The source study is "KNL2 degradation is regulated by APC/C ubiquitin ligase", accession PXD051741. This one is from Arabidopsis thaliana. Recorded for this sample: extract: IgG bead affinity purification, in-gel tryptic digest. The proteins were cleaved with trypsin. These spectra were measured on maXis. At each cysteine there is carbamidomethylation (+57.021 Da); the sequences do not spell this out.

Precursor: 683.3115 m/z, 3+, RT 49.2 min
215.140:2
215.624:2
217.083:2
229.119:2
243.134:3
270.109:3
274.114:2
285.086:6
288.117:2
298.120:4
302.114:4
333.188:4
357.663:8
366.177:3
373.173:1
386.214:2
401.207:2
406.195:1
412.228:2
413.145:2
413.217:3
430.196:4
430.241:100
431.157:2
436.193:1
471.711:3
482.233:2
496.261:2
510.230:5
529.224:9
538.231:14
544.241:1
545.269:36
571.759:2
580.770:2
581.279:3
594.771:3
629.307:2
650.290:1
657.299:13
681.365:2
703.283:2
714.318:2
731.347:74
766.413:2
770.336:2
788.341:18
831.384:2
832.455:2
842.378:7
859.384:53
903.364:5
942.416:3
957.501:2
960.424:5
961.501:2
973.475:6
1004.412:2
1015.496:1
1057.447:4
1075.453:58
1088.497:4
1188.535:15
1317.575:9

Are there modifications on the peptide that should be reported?
None to report.

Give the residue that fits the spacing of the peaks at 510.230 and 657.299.
The separation is 147.069, consistent with phenylalanine (F) at residue mass 147.068.

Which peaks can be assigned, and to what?
y4 430.241; y6 731.347; b10 1075.453; b8 859.384; y5 545.269; b7 788.341; b11 1188.535; b10^2 538.231; b6 657.299; b12 1317.575; b10-H2O^2 529.224; y6-NH3^2 357.663; y7-H2O 842.378; y8 973.475; b9 960.424; b5 510.230; int. WD 302.114; b10-H2O 1057.447; y3 333.188; y9 1088.497; b8^2 430.196; b9-H2O 942.416; int. IE 243.134; y4-NH3 413.217; b11^2 594.771; int. ATD-H2O 270.109; y6^2 366.177; b9-H2O^2 471.711; int. EWD-H2O 413.145; int. EWD 431.157; int. DI 229.119; y4^2 215.624; y4-H2O 412.228; int. ATD 288.117; a5 482.233; a6 629.307; y6-NH3 714.318; a8 831.384; int. IE-CO 215.140; b7-H2O 770.336; int. TD 217.083; b4 373.173; b12-H2O^2 650.290; int. DIEW 544.241

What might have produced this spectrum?
ATAEHFMATDIEWDPTGR [99%]

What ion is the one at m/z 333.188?
At m/z 333.188: y3, corresponding to the last 3 residues (TGR), charge 1+.

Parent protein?
Eukaryotic translation initiation factor 3 subunit B (TIF3B1, Q9C5Z1), residues 548 to 565; it is shared, with other genes numbering 4.

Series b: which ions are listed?
b4, b5, b6, b7, b8, b9, b10, b11 and b12.

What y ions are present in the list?
y3, y4, y5, y6, y8 and y9.